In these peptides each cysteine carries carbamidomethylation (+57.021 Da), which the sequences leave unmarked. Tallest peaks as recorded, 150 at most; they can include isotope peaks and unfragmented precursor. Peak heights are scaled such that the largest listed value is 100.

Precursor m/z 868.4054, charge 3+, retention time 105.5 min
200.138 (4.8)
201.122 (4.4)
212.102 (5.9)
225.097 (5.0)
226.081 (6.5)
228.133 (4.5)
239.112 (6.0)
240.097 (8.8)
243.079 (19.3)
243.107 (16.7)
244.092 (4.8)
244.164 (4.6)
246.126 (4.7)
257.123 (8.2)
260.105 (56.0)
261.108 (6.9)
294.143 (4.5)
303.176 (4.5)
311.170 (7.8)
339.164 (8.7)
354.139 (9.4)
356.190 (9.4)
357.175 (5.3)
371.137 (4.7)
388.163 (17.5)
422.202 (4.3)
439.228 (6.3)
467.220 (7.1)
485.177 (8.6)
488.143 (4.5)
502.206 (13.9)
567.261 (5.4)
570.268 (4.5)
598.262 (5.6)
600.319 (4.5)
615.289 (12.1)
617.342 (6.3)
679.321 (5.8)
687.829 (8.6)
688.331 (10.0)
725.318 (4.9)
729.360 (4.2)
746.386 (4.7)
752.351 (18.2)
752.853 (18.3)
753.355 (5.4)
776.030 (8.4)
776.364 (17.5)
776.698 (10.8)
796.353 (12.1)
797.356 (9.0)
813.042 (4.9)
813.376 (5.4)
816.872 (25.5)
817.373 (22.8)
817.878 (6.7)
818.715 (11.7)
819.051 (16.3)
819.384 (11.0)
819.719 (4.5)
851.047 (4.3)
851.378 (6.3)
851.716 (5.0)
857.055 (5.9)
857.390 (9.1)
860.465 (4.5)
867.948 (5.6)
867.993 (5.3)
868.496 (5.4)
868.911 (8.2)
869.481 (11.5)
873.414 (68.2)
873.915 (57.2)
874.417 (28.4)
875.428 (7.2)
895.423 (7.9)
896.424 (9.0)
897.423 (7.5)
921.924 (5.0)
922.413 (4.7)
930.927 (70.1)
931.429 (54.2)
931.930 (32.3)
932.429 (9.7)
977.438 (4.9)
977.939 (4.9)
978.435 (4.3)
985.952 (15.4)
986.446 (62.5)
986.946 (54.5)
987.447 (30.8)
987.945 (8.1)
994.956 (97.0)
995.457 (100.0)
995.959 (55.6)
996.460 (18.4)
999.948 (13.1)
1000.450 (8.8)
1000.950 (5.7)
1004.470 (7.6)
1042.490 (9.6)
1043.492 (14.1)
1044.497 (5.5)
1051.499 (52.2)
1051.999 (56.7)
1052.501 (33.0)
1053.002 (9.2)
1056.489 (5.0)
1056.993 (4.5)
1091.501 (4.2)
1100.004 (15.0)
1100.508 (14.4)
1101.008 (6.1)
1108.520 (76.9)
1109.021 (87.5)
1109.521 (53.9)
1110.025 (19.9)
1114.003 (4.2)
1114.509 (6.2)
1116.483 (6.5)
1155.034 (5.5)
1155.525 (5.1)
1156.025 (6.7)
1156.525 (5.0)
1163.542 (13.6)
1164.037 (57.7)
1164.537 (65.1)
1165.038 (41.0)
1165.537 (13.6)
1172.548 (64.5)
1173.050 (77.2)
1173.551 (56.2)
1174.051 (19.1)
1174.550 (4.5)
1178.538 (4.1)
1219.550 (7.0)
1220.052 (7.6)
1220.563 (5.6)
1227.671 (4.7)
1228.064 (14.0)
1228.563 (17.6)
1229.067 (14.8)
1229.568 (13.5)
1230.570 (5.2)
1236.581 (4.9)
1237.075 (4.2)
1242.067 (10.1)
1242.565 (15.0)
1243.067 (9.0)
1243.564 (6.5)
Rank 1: MQQNIQDLEEQLEEEESARQR
Probability correct: 0.99
Calculated monoisotopic mass: 2602.1929 Da
Precursor mass error: +0.6 ppm
Cleavages seen: 15 of 20
Neutral mass: 2602.194 Da
Order not shown by the fragments: Q11-L12, S17-R19, Q20-R21
Labelled peaks:
y16^2+ M+1	995.46
y16^2+	994.96
y18^2+ M+1	1109.02
y19^2+ M+1	1173.05
y18^2+	1108.52
y15^2+	930.93
y14^2+	873.41
y19-NH3^2+ M+1	1164.54
y19^2+	1172.55
y19-NH3^2+	1164.04
y14^2+ M+1	873.92
y17^2+ M+1	1052.00
y19^2+ M+2	1173.55
b2	260.11
y16^2+ M+2	995.96
y15^2+ M+1	931.43
y18^2+ M+2	1109.52
y17^2+	1051.50
y19-NH3^2+ M+2	1165.04
y17^2+ M+2	1052.50
y15^2+ M+2	931.93
y14^2+ M+2	874.42
y13^2+	816.87
y13^2+ M+1	817.37
y18^2+ M+3	1110.03
b2-NH3	243.08
y19^2+ M+3	1174.05
y16^2+ M+3	996.46
y12^2+ M+1	752.85
y12^2+	752.35
y20-NH3^2+ M+1	1228.56
b3	388.16
int. QN	243.11
y16-H2O^2+	985.95
y18-NH3^2+	1100.00
y20-NH3^2+ M+2	1229.07
y18-NH3^2+ M+1	1100.51
y20-NH3^2+	1228.06
b4	502.21
y19-H2O^2+	1163.54
y19-NH3^2+ M+3	1165.54
y20-NH3^2+ M+3	1229.57
b5	615.29
y11^2+ M+1	688.33
y15^2+ M+3	932.43
y17-H2O^2+	1042.49
int. QNI	356.19
y17^2+ M+3	1053.00
y11^2+	687.83
b4-NH3	485.18
int. QQ	257.12
y8	1004.47
b2 M+1	261.11
y13^2+ M+2	817.88
y9-NH3	1116.48
y5	617.34
y18-NH3^2+ M+2	1101.01
y11-NH3^2+	679.32
b5-NH3	598.26
y9^2+	567.26
y12^2+ M+2	753.36
int. IQD	357.18
y15-H2O^2+	921.92
y20^2+	1236.58
int. QD	244.09
int. NI-CO	200.14
y15-NH3^2+	922.41
y6	746.39
b3-NH3	371.14
int. NI	228.13
y2	303.18
y5-NH3	600.32
y6-NH3	729.36
y20^2+ M+1	1237.08

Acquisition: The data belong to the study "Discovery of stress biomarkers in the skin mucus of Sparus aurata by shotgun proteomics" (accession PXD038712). Biological source: Sparus aurata. The proteins underwent trypsin digestion. Spectra from Q Exactive.